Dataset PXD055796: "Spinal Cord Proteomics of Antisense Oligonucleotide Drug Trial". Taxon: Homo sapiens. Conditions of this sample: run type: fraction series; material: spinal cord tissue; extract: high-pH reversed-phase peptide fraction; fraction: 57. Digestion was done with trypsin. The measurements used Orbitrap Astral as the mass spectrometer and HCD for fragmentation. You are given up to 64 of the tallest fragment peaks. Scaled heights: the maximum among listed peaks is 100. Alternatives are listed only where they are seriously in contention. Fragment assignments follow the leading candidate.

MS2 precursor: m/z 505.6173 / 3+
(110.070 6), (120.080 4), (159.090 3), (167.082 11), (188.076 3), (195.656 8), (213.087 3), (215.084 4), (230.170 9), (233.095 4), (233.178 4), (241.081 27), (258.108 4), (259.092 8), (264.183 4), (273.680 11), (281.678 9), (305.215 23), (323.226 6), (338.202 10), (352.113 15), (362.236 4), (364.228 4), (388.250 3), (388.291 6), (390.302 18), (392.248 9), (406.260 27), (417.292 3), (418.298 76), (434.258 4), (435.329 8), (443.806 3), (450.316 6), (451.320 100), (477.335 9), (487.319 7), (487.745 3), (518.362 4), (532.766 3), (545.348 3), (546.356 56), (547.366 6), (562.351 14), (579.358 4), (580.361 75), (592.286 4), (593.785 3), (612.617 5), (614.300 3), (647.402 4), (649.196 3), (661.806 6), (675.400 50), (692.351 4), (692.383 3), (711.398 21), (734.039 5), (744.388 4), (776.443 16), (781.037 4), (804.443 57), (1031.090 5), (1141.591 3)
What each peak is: 241.081 = internal-EE-H2O | 258.108 = internal-QE | 259.092 = internal-EE | 281.678 = y2-H2O++ | 305.215 = cleaved tag | 390.302 = a1+ | 418.298 = b1+ | 451.320 = y1+ | 518.362 = a2+ | 546.356 = b2+ | 562.351 = y2-H2O+ | 580.361 = y2+ | 647.402 = a3+ | 675.400 = b3+ | 711.398 = y3+ | 776.443 = a4+ | 804.443 = b4+
First choice: [TMTpro]-IQEEMEK[TMTpro]
Estimated probability: 0.99
Mods: a TMTpro tag on the N-terminus and a TMTpro tag on K7 | Theoretical neutral mass: 1513.8307 Da | Share of listed intensity explained: 68% | Bond coverage: 6 of 6 | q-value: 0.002 | Source protein: Unconventional myosin-VI (MYO6, Q9UM54) | Location: 929-935 | Organism: Homo sapiens | Observed mass: 1513.830 Da | Stretches of unproven order: none